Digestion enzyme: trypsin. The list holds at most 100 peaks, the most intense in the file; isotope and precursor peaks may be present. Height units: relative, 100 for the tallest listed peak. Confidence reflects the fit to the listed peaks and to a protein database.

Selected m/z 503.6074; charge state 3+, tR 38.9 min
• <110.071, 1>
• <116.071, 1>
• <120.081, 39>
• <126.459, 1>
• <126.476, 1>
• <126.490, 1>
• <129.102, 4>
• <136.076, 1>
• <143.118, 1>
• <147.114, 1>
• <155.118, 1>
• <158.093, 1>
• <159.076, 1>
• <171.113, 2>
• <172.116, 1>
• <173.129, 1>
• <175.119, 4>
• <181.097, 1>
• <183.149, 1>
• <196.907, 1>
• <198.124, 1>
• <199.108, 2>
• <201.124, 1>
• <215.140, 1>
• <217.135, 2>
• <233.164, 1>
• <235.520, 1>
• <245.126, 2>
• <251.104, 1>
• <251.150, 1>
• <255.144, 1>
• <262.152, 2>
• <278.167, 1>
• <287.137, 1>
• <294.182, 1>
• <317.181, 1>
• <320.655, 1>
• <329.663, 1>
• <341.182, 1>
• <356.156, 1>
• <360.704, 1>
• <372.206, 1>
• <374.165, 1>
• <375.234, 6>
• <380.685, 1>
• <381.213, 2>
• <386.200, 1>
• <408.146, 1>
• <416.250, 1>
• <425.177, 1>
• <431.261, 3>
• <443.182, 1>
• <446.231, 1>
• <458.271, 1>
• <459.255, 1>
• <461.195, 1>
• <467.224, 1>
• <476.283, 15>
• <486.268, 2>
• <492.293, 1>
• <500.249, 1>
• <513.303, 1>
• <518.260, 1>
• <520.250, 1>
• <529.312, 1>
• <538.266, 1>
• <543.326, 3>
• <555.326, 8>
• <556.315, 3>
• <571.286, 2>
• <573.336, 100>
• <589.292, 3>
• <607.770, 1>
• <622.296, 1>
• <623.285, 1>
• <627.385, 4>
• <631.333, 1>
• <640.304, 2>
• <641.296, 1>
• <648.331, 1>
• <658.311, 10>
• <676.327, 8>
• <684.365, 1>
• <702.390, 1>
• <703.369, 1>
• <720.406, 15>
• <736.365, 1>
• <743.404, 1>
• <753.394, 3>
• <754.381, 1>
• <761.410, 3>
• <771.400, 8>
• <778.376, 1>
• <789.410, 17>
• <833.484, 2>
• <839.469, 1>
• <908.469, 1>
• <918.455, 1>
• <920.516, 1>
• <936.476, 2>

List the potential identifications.
SKTGGSASLFPTLSR - 98%

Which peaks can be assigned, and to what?
573.336: y5
120.081: immonium F
789.410: b9
476.283: y4
720.406: y6
658.311: b8-H2O
676.327: b8
771.400: b9-H2O
555.326: y5-H2O
375.234: y3
175.119: y1
556.315: y5-NH3
589.292: b7
833.484: y7
571.286: b7-H2O
245.126: y2-NH3
199.108: b2-NH3
262.152: y2
936.476: b10
702.390: y6-H2O
173.129: internal SL-CO
458.271: y4-H2O
518.260: b6
329.663: b8-H2O²⁺
703.369: y6-NH3
918.455: b10-H2O
920.516: y8
360.704: y6²⁺
201.124: internal SL
459.255: y4-NH3
278.167: y5-H2O²⁺
317.181: b3
198.124: b2-H2O
648.331: a8
159.076: internal TG
386.200: b9-H2O²⁺
500.249: b6-H2O
215.140: internal TL
158.093: y1-NH3